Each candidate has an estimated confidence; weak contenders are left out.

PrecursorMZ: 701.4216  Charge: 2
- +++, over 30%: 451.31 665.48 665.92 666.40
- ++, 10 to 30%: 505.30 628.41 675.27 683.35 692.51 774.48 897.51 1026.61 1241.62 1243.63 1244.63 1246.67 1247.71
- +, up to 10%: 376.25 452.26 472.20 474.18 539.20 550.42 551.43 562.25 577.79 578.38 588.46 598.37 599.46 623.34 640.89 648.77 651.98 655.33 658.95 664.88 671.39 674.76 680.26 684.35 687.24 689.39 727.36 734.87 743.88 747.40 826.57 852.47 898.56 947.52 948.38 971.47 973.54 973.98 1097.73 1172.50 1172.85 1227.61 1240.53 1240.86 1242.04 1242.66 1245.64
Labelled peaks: b1 (376.25) | y4 (474.18) | b2 (505.30) | b3 (562.25) | y6 (628.41) | b4 (675.27) | prec-18^2 (692.51) | y7 (727.36) | b5 (774.48) | y9 (897.51) | y9 13C (898.56) | y10 (1026.61)
Best hit: (tmtpro)-AEGIVPGLSVR
Confidence: 99%
Other candidates: nothing close
Formula: C56[13C]7H109N15[15N]2O18 | Bonds covered: 6 of 10 | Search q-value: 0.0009 | From protein: Ribose ABC transport system, ATP-binding protein RbsA (KY5_7371c, A0A291QL01) | Measured neutral mass: 1400.829 Da | Order not shown by the fragments: P6-G7, L8-R11

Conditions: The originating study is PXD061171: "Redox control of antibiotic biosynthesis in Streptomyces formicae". Biological source: Streptomyces formicae. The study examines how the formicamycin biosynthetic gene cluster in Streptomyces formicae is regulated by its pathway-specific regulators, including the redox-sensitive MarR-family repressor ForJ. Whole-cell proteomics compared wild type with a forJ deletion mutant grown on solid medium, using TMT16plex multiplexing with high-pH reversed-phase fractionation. Experimental condition: material: whole-cell biomass; medium: SFM agar; time: 5 days growth. Peptides were generated by digestion with trypsin. Instrument: Orbitrap Eclipse (fragmentation by CID). Low-resolution MS/MS; allow 0.5 m/z on fragment masses.